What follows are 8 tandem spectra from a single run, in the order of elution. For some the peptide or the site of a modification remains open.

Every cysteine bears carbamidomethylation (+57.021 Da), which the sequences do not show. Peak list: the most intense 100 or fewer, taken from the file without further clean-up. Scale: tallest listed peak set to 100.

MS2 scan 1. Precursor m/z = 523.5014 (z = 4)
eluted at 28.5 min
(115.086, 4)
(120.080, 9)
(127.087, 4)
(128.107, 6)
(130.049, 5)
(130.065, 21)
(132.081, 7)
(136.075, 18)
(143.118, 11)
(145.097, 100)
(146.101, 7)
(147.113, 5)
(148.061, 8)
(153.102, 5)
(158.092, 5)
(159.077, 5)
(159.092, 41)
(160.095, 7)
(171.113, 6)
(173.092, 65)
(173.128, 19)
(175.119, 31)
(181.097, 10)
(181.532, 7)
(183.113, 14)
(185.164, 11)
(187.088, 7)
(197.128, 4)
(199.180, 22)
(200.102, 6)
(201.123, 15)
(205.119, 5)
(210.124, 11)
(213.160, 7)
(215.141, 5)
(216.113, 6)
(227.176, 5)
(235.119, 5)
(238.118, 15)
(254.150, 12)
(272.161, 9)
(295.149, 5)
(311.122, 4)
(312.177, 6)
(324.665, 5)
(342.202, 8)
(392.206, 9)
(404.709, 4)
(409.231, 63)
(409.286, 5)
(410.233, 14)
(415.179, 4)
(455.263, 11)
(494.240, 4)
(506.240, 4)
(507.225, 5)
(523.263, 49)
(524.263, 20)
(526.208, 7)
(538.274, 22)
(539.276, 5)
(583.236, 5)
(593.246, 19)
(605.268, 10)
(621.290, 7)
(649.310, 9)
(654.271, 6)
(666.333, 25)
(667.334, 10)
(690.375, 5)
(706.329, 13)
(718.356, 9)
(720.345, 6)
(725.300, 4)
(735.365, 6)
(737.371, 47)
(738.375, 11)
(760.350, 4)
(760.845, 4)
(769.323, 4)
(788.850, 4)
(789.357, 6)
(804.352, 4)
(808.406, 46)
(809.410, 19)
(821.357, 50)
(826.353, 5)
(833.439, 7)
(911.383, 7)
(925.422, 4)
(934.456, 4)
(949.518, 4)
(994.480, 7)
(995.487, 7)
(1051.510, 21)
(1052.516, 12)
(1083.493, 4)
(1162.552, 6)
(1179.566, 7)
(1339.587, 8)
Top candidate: TAVTAAGT(-18.01)PCQGWAAQEPHR (85%) or TAVT(-18.01)AAGTPCQGWAAQEPHR (5%)
The peaks do not settle the modification site.
PTMs: dehydration on T8
Error: +0.6 ppm
Backbone bonds with an ion: 16 of 19
Protein match: Plasminogen (Plg, P20918)
Protein positions: 493-512
Order not fixed by the main ion series: T4-A6, T8-P9
Ion assignments (first sequence):
143.118 → int. AV-CO
145.097 → a2
146.101 → a2 13C
153.102 → int. T(-18.01)P-CO
158.092 → y1-NH3
159.092 → imm. W
160.095 → imm. W 13C
171.113 → int. AV
173.092 → b2
173.128 → int. VT-CO
175.119 → y1
181.097 → int. T(-18.01)P
183.113 → int. VT-H2O
200.102 → int. AQ
201.123 → int. VT
205.119 → y3^2+
235.119 → int. PH
238.118 → int. GT(-18.01)P
254.150 → b3-H2O
272.161 → b3
295.149 → y2-NH3
312.177 → y2
324.665 → y5-H2O^2+
392.206 → y3-NH3
404.709 → y7^2+
409.231 → y3
410.233 → y3 13C
507.225 → y13^3+
538.274 → y4
539.276 → y4 13C
649.310 → y5-NH3
666.333 → y5
667.334 → y5 13C
720.345 → y6-NH3
737.371 → y6
738.375 → y6 13C
760.350 → y13^2+
760.845 → y13^2+ 13C
788.850 → y14^2+
789.357 → y14^2+ 13C
808.406 → y7
809.410 → y7 13C
994.480 → y8
995.487 → y19^2+
1051.510 → y9
1052.516 → y9 13C
1162.552 → y10-NH3
1179.566 → y10
1339.587 → y11

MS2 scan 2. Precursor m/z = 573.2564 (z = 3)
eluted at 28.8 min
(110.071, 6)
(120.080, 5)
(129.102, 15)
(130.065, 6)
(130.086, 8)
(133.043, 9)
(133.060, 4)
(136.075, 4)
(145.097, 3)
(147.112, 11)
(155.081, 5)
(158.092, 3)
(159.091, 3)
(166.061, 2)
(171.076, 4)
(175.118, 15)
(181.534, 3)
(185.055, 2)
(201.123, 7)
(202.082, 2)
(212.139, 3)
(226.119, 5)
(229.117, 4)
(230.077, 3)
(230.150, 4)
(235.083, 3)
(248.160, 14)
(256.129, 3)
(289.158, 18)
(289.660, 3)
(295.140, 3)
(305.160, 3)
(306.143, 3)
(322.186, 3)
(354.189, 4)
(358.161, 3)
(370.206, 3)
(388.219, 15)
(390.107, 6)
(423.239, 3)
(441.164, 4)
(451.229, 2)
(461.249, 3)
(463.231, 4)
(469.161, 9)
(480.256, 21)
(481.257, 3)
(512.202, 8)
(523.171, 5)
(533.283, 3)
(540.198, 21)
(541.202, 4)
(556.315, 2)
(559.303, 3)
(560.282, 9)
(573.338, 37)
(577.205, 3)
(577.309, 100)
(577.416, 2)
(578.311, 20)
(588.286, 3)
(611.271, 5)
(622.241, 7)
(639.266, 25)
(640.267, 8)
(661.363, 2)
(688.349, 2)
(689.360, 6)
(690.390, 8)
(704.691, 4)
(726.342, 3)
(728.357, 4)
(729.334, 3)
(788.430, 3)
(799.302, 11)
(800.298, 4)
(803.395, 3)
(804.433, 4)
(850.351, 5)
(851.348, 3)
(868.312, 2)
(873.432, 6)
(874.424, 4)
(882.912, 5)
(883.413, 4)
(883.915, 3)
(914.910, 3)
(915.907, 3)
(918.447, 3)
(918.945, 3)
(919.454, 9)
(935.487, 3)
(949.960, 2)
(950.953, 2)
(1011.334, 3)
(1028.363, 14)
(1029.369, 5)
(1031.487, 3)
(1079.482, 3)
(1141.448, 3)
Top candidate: CGNHAVCN(+0.98)NLPGTFR (80%) or CGNHAVCNN(+0.98)LPGTFR (15%)
The peaks do not settle the modification site.
Protein match: Nidogen-1 (Nid1, P10493)
Protein positions: 719-733
Ion assignments (first sequence):
110.071 → imm. H
120.080 → imm. F
133.043 → a1
155.081 → int. PG
158.092 → y1-NH3
175.118 → y1
202.082 → int. N(+0.98)N-CO
230.077 → int. N(+0.98)N
235.083 → b4^2+
256.129 → int. PGT
289.158 → y5^2+
289.660 → y5^2+ 13C
305.160 → y2-NH3
306.143 → int. GTF
322.186 → y2
390.107 → int. CN(+0.98)N
423.239 → y3
441.164 → a4
451.229 → y8-H2O^2+
463.231 → y4-NH3
469.161 → b4
480.256 → y4
481.257 → y4 13C
512.202 → a5
523.171 → b5-NH3
540.198 → b5
541.202 → b5 13C
559.303 → y5-H2O
560.282 → y5-NH3
577.309 → y5
578.311 → y5 13C
611.271 → a6
622.241 → b6-NH3
639.266 → b6
640.267 → b6 13C
690.390 → y6
799.302 → b7
800.298 → b7 13C
804.433 → y7
919.454 → y8
1011.334 → b9-NH3
1028.363 → b9
1029.369 → b9 13C
1079.482 → y9
1141.448 → b10

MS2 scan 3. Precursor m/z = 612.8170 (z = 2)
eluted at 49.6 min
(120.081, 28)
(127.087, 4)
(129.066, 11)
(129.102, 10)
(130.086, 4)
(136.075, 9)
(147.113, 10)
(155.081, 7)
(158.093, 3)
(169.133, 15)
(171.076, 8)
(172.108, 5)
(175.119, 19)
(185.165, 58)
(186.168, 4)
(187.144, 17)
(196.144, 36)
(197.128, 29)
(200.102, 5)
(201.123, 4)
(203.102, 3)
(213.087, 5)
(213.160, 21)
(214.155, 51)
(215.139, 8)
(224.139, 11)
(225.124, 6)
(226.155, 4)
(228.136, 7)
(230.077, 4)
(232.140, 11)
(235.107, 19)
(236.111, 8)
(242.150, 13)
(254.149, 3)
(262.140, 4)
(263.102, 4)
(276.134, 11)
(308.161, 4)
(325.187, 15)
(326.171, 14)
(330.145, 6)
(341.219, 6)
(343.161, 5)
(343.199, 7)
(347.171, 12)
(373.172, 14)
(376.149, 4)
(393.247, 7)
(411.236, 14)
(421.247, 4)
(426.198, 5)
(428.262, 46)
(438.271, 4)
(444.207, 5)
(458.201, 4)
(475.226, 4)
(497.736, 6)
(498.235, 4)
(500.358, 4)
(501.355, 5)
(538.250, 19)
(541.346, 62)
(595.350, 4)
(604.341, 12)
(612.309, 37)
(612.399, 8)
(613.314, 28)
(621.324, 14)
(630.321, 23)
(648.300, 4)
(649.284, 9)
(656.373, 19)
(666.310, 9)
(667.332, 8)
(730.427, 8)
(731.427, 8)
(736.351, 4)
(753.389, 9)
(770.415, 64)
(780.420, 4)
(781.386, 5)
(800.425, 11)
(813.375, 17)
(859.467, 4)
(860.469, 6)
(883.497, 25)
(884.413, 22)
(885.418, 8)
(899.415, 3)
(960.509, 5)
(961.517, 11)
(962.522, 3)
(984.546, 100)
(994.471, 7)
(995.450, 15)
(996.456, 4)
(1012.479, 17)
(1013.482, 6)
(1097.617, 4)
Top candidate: LVQAFQFT(+27.99)DK (90%)
PTMs: formylation on T8
Error: +0.7 ppm
Backbone bonds with an ion: 7 of 9
Protein match: Peroxiredoxin-1 (Prdx1, P35700)
Protein positions: 159-168
Order not fixed by the main ion series: L1-V2, F7-T8
Ion assignments:
120.081 → imm. F
129.102 → y1-H2O
130.086 → y1-NH3
147.113 → y1
185.165 → a2
186.168 → a2 13C
213.160 → b2
262.140 → y2
341.219 → b3
347.171 → int. QAF
373.172 → y3-H2O
497.736 → y8-H2O^2+
498.235 → y8-H2O^2+ 13C
538.250 → y4
648.300 → y5-H2O
649.284 → y5-NH3
666.310 → y5
813.375 → y6
884.413 → y7
885.418 → y7 13C
994.471 → y8-H2O
995.450 → y8-NH3
996.456 → y8-NH3 13C
1012.479 → y8
1013.482 → y8 13C

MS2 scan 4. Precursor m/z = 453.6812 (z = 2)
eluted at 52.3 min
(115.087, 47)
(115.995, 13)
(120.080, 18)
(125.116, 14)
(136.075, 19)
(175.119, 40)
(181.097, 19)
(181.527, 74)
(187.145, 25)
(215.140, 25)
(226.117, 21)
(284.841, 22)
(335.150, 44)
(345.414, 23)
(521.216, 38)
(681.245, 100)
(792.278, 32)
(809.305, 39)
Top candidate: PQCGECR (99%)
PTMs: only the fixed ones
Error: -0.6 ppm
Backbone bonds with an ion: 5 of 6
Protein match: Alcohol dehydrogenase 1 (Adh1, P00329)
Protein positions: 96-102
Termini: one end was not made by the enzyme
Order not fixed by the main ion series: G4-E5
Ion assignments:
175.119 → y1
226.117 → b2
335.150 → y2
521.216 → y4
681.245 → y5
792.278 → y6-NH3
809.305 → y6

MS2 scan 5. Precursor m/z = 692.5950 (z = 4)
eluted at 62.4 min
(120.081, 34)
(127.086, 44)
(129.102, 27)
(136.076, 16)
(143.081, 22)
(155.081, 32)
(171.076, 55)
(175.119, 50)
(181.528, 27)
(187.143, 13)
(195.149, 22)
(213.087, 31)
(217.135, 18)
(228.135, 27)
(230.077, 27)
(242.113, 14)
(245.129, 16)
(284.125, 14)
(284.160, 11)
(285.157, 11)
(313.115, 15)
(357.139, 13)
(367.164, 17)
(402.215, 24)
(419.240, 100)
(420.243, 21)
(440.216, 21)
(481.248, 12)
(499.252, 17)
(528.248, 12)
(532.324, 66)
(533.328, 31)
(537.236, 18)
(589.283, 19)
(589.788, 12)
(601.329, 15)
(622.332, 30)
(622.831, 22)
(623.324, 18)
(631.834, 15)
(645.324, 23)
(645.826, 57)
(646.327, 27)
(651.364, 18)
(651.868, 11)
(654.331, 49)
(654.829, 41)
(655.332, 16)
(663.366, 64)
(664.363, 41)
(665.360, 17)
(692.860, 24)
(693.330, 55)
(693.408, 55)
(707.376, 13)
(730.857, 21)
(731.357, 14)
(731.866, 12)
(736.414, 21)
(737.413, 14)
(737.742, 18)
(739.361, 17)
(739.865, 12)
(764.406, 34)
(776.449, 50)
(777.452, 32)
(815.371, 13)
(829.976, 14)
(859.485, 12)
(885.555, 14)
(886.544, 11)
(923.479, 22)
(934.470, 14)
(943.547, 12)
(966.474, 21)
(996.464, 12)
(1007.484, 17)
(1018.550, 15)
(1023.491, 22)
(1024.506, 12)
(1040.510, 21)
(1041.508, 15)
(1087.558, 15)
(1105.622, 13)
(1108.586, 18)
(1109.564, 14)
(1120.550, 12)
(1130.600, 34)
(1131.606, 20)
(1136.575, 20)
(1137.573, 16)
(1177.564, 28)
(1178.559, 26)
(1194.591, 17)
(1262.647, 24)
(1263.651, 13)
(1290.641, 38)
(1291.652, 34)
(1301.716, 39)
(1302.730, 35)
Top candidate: GPP(+15.99)GRP(+15.99)GLP(+15.99)GADGLP(+15.99)GP(+15.99)P(+15.99)GTM(+15.99)LMLPFR (65%) or GP(+15.99)PGRP(+15.99)GLP(+15.99)GADGLP(+15.99)GP(+15.99)P(+15.99)GTM(+15.99)LMLPFR (5%)
The peaks do not settle the modification site.
Ion assignments (first sequence):
120.081 → imm. F
127.086 → a2
143.081 → int. P(+15.99)G-CO
155.081 → b2
171.076 → int. P(+15.99)G
175.119 → y1
217.135 → int. PF-CO
242.113 → int. P(+15.99)GA
245.129 → int. PF
284.125 → int. P(+15.99)GP(+15.99)
284.160 → int. P(+15.99)GL
357.139 → int. P(+15.99)GAD
402.215 → y3-NH3
419.240 → y3
420.243 → y3 13C
481.248 → b5
532.324 → y4
533.328 → y4 13C
589.283 → b13^2+
589.788 → b13^2+ 13C
622.332 → y11-CH4SO^2+
622.831 → y11-CH4SO^2+ 13C
645.324 → y11-H2O^2+
645.826 → b14^2+
646.327 → b14^2+ 13C
654.331 → y11^2+
654.829 → y11^2+ 13C
655.332 → y11^2+ 13C2
663.366 → y5
664.363 → y5 13C
730.857 → b16^2+
731.357 → b16^2+ 13C
736.414 → a8
737.413 → a8 13C
739.361 → y13^2+
739.865 → y13^2+ 13C
764.406 → b8
776.449 → y6
777.452 → y6 13C
859.485 → y7-CH4SO
923.479 → y7
934.470 → b10
996.464 → b21^2+
1130.600 → y10-CH4SO
1131.606 → y10-CH4SO 13C
1177.564 → b13
1178.559 → b13 13C
1194.591 → y10
1262.647 → a14
1263.651 → a14 13C
1290.641 → b14
1291.652 → b14 13C

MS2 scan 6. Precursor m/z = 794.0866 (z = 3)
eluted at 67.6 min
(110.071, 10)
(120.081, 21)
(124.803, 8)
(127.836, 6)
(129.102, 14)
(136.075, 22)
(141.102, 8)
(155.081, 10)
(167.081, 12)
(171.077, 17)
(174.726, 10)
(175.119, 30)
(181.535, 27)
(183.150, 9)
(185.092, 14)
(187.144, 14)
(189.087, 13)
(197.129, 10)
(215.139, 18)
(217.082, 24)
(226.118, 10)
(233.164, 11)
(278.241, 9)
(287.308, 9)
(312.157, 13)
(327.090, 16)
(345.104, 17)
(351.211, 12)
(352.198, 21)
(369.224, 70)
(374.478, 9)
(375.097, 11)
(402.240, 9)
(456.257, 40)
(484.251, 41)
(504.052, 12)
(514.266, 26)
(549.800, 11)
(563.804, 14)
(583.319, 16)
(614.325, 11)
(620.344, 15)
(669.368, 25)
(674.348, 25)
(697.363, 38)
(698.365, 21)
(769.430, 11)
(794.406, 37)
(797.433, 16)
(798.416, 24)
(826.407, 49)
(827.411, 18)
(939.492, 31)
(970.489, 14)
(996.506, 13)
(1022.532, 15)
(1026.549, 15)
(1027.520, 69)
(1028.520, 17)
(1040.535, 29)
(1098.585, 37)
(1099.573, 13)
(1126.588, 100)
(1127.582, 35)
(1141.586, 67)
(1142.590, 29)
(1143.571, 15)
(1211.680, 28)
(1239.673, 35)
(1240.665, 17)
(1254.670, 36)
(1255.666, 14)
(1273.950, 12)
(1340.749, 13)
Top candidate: DTLTSRPAQGVITTLENVS(+27.99)PPR (85%)
PTMs: formylation on S19
Error: -0.6 ppm
Backbone bonds with an ion: 14 of 21
Protein match: Fibronectin (Fn1, P11276)
Protein positions: 1887-1908
Order not fixed by the main ion series: D1-T2, L3-R6, P7-Q9
Ion assignments:
175.119 → y1
187.144 → int. TL-CO
189.087 → a2
197.129 → int. TL-H2O
215.139 → int. TL
217.082 → b2
312.157 → b3-H2O
351.211 → y3-H2O
352.198 → y3-NH3
369.224 → y3
484.251 → y4
514.266 → b10^2+
583.319 → y5
620.344 → b12^2+
674.348 → b6
697.363 → y6
698.365 → y6 13C
826.407 → y7
827.411 → y7 13C
939.492 → y8
970.489 → b9
1022.532 → y9-H2O
1027.520 → b10
1028.520 → b10 13C
1040.535 → y9
1098.585 → a11
1126.588 → b11
1127.582 → b11 13C
1141.586 → y10
1142.590 → y10 13C
1211.680 → a12
1239.673 → b12
1254.670 → y11
1255.666 → y11 13C

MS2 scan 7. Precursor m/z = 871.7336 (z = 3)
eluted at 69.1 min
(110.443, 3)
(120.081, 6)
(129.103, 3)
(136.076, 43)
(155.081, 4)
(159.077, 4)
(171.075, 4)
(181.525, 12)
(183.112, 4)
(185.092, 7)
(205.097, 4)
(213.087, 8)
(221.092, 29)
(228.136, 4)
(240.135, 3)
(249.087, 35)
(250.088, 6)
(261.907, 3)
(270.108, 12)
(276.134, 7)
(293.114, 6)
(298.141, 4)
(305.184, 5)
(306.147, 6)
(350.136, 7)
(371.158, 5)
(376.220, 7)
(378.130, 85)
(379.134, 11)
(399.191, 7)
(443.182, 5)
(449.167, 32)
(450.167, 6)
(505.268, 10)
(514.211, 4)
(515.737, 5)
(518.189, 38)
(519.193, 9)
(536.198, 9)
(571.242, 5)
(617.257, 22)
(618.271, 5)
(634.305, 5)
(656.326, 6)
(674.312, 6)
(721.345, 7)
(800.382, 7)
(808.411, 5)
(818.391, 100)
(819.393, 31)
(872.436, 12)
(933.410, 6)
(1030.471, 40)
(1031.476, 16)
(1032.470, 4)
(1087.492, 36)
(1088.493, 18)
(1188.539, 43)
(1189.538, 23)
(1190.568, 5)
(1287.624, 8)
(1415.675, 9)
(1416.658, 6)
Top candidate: (+27.99)-GYEASVDSLTFGAVTGPDPSEEAGTK (90%)
PTMs: formylation on the N-terminus
Error: +0.9 ppm
Backbone bonds with an ion: 15 of 25
Protein match: Protein-glutamine gamma-glutamyltransferase 2 (Tgm2, P21981)
Protein positions: 49-74
Order not fixed by the main ion series: G1-Y2, V6-F11, G12-V14, G24-K26
Ion assignments:
120.081 → imm. F
129.103 → y1-H2O
136.076 → imm. Y
155.081 → int. GP
159.077 → int. AS
185.092 → int. PS
205.097 → int. FG
213.087 → int. PD
221.092 → a2
228.136 → int. GAV
249.087 → b2
250.088 → b2 13C
270.108 → int. GPD
276.134 → int. FGA
293.114 → int. YE
305.184 → y3
306.147 → int. TFG
350.136 → a3
371.158 → int. TGPD
376.220 → y4
378.130 → b3
379.134 → b3 13C
449.167 → b4
450.167 → b4 13C
505.268 → y5
515.737 → y10^2+
518.189 → b5-H2O
519.193 → b5-H2O 13C
536.198 → b5
617.257 → b6-H2O
634.305 → y6
721.345 → y7
800.382 → y8-H2O
818.391 → y8
819.393 → y8 13C
933.410 → y9
1030.471 → y10
1031.476 → y10 13C
1087.492 → y11
1088.493 → y11 13C
1188.539 → y12
1189.538 → y12 13C
1415.675 → y15

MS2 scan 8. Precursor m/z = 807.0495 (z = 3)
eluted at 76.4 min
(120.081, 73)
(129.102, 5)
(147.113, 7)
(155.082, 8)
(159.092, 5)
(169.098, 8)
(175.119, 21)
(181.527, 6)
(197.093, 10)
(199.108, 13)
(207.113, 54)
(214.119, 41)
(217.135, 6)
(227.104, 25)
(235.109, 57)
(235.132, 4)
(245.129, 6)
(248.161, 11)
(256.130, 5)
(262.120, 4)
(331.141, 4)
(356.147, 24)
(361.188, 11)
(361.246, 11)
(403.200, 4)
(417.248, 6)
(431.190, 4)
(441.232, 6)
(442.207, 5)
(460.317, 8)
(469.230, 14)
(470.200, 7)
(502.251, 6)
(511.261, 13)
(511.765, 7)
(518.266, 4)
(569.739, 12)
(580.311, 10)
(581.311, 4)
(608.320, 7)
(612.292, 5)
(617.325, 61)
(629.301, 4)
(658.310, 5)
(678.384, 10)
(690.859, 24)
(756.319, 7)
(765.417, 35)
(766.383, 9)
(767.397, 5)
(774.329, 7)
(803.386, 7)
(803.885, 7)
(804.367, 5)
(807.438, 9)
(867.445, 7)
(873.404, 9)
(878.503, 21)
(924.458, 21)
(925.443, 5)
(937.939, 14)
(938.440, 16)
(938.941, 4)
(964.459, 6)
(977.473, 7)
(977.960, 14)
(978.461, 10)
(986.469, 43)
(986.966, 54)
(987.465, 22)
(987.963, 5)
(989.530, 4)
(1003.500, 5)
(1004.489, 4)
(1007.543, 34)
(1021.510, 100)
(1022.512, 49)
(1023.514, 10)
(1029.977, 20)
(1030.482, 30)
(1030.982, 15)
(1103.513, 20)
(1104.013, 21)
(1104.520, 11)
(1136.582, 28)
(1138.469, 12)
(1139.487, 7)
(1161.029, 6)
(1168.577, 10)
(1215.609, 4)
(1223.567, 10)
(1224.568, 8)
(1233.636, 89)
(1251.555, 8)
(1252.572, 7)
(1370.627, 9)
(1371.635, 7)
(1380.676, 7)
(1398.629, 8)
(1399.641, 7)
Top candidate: VNFSPPGDTSNLFPGTWYLER + a sodium ion in place of a proton (+21.982 Da) (site open) (90%)
Protein match: Hydroxymethylglutaryl-CoA synthase, mitochondrial (Hmgcs2, P54869)
Protein positions: 474-494
Ion assignments:
120.081 → imm. F
159.092 → imm. W
175.119 → y1
197.093 → b2-NH3
214.119 → b2
256.130 → int. PGT
361.188 → b3
403.200 → int. FPGT
417.248 → y3
431.190 → b4-NH3
442.207 → int. PGTW
502.251 → y8-H2O^2+
511.261 → y8^2+
511.765 → y8^2+ 13C
580.311 → y4
581.311 → y4 13C
766.383 → y5
867.445 → y6
924.458 → y7
937.939 → y16^2+
938.440 → y16^2+ 13C
938.941 → y16^2+ 13C2
977.473 → y17-H2O^2+
977.960 → y17-NH3^2+
978.461 → y17-NH3^2+ 13C
986.469 → y17^2+
986.966 → y17^2+ 13C
987.465 → y17^2+ 13C2
987.963 → y17^2+ 13C3
1003.500 → y8-H2O
1004.489 → y8-NH3
1021.510 → y8
1022.512 → y8 13C
1023.514 → y8 13C2
1029.977 → y18^2+
1030.482 → y18^2+ 13C
1030.982 → y18^2+ 13C2
1103.513 → y19^2+
1104.013 → y19^2+ 13C
1104.520 → y19^2+ 13C2
1138.469 → b11
1168.577 → y9
1223.567 → a12
1224.568 → a12 13C
1251.555 → b12
1370.627 → a13
1371.635 → a13 13C
1398.629 → b13
1399.641 → b13 13C

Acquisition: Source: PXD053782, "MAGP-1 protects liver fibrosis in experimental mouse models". Sample species: Mus musculus. The sample: material: liver extracellular matrix scaffold; genotype: wild type (Mfap2+/+ littermate); treatment: carbon tetrachloride (CCl4) injection; time: 8 weeks of CCl4; extract: decellularized insoluble matrix, in-solution digest. Enzymatic digestion was performed using trypsin. Instrument: LTQ Orbitrap Elite; fragmentation: HCD.